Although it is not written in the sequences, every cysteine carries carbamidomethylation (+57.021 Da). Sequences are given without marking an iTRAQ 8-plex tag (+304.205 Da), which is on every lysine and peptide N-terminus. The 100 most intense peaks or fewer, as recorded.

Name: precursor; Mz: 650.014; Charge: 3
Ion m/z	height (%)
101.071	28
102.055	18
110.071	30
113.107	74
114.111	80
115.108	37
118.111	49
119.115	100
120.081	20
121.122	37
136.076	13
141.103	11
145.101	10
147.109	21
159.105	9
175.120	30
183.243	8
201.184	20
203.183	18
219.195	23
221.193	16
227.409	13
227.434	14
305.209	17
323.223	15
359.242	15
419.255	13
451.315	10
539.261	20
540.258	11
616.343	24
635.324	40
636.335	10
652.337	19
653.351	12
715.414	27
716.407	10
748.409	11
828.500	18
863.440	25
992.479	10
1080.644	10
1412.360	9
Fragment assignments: 175.120 y1+, 359.242 y3+, 616.343 y5+, 715.414 y6+, 828.500 y7+, 419.255 b1+, 635.324 b3+, 748.409 b4+, 863.440 b5+, 992.479 b6+, 101.071 imm. Q, 102.055 imm. E, 113.107 reporter ion, 114.111 reporter ion, 115.108 reporter ion, 118.111 reporter ion, 119.115 reporter ion, 121.122 reporter ion
First choice: NTDLDEQLVQELAR 0.99
Modified residues: only the fixed ones
Chemical formula: C75[13C]7H138N23[15N]O30
Monoisotopic mass: 1947.0216 Da
Explained intensity: 63%
Order not fixed by the main ion series: T2-D3, Q10-E11, L12-A13

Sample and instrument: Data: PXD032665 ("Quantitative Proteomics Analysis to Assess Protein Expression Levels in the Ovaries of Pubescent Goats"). Species sampled: Capra hircus. Sample conditions: strain: Anhui white goat; material: ovary; itraq mix: prepubertal and pubertal ovaries. Enzyme used for proteolysis: trypsin. The experiment used Q Exactive HF as its mass spectrometer.